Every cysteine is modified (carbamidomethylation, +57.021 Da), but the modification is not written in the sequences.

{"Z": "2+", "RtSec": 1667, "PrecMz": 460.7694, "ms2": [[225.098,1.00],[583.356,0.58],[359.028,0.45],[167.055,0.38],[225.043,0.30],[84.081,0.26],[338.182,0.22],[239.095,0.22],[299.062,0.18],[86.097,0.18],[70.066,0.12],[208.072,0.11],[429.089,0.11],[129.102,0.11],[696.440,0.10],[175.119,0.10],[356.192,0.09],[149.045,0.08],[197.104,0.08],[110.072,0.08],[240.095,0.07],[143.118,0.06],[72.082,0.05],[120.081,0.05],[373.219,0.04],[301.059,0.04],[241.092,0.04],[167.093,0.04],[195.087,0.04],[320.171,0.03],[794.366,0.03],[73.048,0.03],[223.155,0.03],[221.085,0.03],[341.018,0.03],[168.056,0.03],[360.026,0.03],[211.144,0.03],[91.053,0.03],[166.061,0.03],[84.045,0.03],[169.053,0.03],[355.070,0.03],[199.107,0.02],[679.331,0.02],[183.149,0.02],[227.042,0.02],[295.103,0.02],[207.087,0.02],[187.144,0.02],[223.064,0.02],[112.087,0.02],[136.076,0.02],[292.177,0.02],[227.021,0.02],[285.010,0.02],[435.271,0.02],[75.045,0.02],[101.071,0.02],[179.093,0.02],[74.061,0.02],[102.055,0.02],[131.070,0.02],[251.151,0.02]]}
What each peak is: 175.119 y1 +R | 373.219 y3 +PT | 583.356 y5 +PL | 696.440 y6 +I | 225.098 b2 +SH | 338.182 b3 +I | 356.192 y3-NH3 | 207.087 b2-H2O | 320.171 b3-H2O | 197.104 a2 | 183.149 int(IP-CO) | 199.107 int(PT) | 211.144 int(IP) | 223.155 int(HI-CO) | 251.151 int(HI) | 70.066 imm(P) | 74.061 imm(T) | 86.097 imm(L/I) | 110.072 imm(H) | 112.087 imm(R-NH3)
What it could be:
  SHIPLPTR (prob. 90%)
Chemical formula: C41H69N13O11
Error: +0.3 ppm
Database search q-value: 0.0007
Observed mass: 919.524 Da
Stretches of unproven order: S1-H2, P4-L5, P6-T7

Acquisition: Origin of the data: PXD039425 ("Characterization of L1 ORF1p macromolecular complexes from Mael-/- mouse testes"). Species sampled: Mus musculus. The sample: strain: C57BL/6; material: testis extract; genotype: Mael knockout; time: 3 months of age; treatment: anti-ORF1p immunoprecipitation; extract: 300 mM KCl wash; rnase treatment: none. Proteolysis was carried out with trypsin. Acquisition: HCD on Q Exactive.